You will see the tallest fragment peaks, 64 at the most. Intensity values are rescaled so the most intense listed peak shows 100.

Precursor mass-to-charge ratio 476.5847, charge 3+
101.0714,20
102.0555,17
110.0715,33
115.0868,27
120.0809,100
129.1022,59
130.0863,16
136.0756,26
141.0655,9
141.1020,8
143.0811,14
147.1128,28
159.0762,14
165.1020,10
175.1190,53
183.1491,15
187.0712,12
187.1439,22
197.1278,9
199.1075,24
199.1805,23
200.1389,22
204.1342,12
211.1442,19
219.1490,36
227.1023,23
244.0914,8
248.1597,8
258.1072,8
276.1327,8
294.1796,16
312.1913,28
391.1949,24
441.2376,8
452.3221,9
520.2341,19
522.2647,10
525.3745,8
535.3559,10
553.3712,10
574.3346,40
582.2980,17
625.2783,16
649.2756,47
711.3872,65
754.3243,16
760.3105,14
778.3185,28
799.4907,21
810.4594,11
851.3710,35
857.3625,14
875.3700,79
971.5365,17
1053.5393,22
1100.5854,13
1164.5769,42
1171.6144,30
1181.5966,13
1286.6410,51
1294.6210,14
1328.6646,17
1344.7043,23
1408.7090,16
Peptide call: VFQNEVHGTLQR (high, 95%)
Mods: none
Elemental formula: C62H98N20O19
Precursor mass error: +0.4 ppm
Share of listed intensity explained: 33%
Bond coverage: 7 of 11
From protein: Translation initiation factor eIF2B subunit epsilon (eif2b5, A8WG65)
Protein positions: 535-546
Observed mass: 1426.732 Da
Residues the ladder does not order: N4-E5, G8-Q11
Fragment ions: [(101.0714, "Imm-Q"), (102.0555, "Imm-E"), (110.0715, "Imm-H"), (120.0809, "Imm-F"), (175.1190, "y1"), (219.1490, "a2"), (574.3346, "y5"), (582.2980, "y10-H2O++"), (711.3872, "y6"), (810.4594, "y7"), (1053.5393, "y9"), (1164.5769, "y10-NH3"), (1181.5966, "y10"), (1328.6646, "y11")]
Likely interfering peptide: KIPLTPEEESER (3+), giving y3 391.1949, b4 452.3221, y4 520.2341, b5 553.3712, y5 649.2756, y6 778.3185, y7 875.3700

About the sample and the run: Species of origin: Danio rerio. Experimental condition: material: larval heads. The protease used was trypsin. Note that the instrument was Q Exactive. Processing: isotope clusters collapsed and converted to charge 1; other peaks left as measured.